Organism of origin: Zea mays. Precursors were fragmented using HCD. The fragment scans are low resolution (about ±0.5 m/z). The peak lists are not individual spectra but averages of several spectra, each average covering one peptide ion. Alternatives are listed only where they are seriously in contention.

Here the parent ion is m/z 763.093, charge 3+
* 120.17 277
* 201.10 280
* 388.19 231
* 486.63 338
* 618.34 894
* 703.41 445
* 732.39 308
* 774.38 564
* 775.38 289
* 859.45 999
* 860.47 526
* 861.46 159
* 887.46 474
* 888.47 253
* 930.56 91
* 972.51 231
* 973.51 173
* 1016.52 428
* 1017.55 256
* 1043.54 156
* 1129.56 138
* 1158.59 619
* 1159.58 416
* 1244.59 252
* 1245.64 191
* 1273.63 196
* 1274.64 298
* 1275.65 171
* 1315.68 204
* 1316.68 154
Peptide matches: {"RVQAYIQLADLELAEADIKK": "99%"}
Mods: none | Calculated monoisotopic mass: 2286.2583 Da | Explained intensity: 82% | Bonds covered: 10 of 19 | Order not shown by the fragments: R1-Y5, I6-Q7, E15-D17, I18-K20
Interpreted peaks:
388.19	y3
703.41	y6
774.38	y7
887.46	y8
1016.52	y9
1129.56	y10
1244.59	y11
1315.68	y12
618.34	b5
859.45	b7
972.51	b8
486.63	b8++
1043.54	b9
1158.59	b10
775.38	y7 13C
860.47	b7 13C
888.47	y8 13C
973.51	b8 13C
1017.55	y9 13C
1159.58	b10 13C
1245.64	y11 13C
1316.68	y12 13C